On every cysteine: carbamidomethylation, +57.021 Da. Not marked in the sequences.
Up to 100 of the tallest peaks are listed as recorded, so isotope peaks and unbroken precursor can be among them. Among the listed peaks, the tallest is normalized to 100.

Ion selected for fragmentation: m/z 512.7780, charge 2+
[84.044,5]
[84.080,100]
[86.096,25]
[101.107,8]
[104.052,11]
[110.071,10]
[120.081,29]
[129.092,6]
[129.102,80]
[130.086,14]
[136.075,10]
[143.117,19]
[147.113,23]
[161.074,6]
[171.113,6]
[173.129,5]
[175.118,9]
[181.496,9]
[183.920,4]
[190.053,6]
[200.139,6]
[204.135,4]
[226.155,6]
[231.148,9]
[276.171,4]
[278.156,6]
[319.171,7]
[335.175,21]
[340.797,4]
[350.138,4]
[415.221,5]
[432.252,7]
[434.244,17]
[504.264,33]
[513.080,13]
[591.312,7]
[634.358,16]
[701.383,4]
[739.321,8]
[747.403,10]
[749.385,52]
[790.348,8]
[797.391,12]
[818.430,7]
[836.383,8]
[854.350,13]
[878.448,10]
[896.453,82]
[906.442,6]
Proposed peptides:
- KFDSIVGMK, 99%
Mods: none
Formula: C46H77N11O13S
Error: -0.8 ppm
Explained intensity: 71%
Bonds covered: 7 of 8
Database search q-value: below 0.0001
Neutral mass: 1023.541 Da
Stretches of unproven order: S4-I5
Annotated peaks: immonium K-NH3 (84.080); y8 (896.453); y1-H2O (129.102); y7 (749.385); parent-NH3++ (504.264); immonium F (120.081); immonium L/I (86.096); y1 (147.113); y3 (335.175); y4 (434.244); y6 (634.358); y1-NH3 (130.086); immonium M (104.052); b8 (878.448); b7 (747.403); a1 (101.107); b5 (591.312); y2 (278.156); int DSIV (415.221); b2 (276.171)

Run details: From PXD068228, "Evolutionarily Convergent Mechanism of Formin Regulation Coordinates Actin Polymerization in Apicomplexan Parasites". Origin (species): Toxoplasma gondii ME49. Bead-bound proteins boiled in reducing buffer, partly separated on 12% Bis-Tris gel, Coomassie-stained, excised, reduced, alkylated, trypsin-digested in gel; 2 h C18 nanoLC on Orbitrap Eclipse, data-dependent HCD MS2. Recorded for this sample: strain: ME49; extract: in-gel tryptic digest. The protease used was trypsin. Data acquired on Orbitrap Eclipse.